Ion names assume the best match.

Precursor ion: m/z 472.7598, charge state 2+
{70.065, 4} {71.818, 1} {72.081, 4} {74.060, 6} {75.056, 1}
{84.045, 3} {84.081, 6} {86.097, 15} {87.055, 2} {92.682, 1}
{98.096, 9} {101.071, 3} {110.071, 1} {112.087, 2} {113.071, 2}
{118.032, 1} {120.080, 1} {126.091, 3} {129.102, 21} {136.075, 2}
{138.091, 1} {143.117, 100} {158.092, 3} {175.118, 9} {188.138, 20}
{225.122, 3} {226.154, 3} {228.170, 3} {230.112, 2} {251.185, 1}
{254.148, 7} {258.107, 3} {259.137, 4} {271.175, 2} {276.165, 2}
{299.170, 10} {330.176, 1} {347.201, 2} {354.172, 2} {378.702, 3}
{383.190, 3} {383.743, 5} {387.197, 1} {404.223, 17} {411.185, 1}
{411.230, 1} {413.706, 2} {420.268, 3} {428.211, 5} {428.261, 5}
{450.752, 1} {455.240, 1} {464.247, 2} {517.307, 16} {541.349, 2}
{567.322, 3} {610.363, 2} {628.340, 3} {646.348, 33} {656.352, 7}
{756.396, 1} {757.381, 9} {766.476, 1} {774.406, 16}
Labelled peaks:
a(1): 143.117
y(6): 646.348
y(4): 404.223
y(7): 774.406
y(5): 517.307
immonium L/I: 86.097
b(2): 299.170
y(1): 175.118
y(7)-NH3: 757.381
immonium T: 74.060
b(3): 428.211
y(2)-NH3: 259.137
y(7)-H2O++: 378.702
immonium Q: 101.071
immonium E-H2O: 84.045
y(1)-NH3: 158.092
internal-QE: 258.107
y(6)-H2O: 628.340
precursor-NH3++: 464.247
y(3): 347.201
a(2): 271.175
y(2): 276.165
immonium R-NH3: 112.087
internal-GAT: 230.112
y(7)-H2O: 756.396
y(4)-NH3: 387.197
b(3)-NH3: 411.185
y(3)-NH3: 330.176
Peptide: [Carbamidomethyl]-LQELGATR (confidence 90%)
Modified residues: carbamidomethylation on the N-terminus; Precursor error: -3.9 ppm; Cleavages seen: 7 of 7

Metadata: Recorded for this sample: method: data-dependent acquisition. The proteins were cleaved with trypsin. Fragmentation was carried out by HCD.